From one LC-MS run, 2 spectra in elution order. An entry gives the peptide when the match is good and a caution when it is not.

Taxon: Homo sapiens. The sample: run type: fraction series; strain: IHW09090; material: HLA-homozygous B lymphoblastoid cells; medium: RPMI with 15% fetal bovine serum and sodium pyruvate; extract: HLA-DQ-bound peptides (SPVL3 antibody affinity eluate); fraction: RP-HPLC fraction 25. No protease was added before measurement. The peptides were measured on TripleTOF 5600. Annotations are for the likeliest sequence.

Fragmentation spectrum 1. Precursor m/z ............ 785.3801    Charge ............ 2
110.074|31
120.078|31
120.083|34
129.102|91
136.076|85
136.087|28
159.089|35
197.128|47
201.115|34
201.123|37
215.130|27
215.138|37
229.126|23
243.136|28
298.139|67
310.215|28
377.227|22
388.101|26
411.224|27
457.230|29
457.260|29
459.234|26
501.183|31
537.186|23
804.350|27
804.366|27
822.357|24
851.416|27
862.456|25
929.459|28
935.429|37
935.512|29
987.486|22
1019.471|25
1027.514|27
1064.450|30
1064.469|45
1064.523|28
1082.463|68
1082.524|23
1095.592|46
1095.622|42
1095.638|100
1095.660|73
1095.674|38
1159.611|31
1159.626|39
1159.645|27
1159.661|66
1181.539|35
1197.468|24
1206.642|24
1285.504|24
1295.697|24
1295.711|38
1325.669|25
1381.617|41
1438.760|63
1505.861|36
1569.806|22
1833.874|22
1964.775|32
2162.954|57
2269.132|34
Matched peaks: -
Likeliest peptide: unidentified

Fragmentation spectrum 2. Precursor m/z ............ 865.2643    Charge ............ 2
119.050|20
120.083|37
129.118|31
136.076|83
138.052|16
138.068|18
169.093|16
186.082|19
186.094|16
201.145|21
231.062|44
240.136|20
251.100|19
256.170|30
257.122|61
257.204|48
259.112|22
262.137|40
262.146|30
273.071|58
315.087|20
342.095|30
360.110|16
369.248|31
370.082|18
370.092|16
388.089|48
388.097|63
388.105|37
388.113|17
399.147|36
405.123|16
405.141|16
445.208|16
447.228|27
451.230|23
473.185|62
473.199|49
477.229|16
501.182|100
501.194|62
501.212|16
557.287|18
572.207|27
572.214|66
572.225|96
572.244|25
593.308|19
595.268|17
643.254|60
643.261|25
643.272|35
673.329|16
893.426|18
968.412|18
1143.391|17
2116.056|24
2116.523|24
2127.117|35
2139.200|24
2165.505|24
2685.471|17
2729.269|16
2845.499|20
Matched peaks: -
Likeliest peptide: unidentified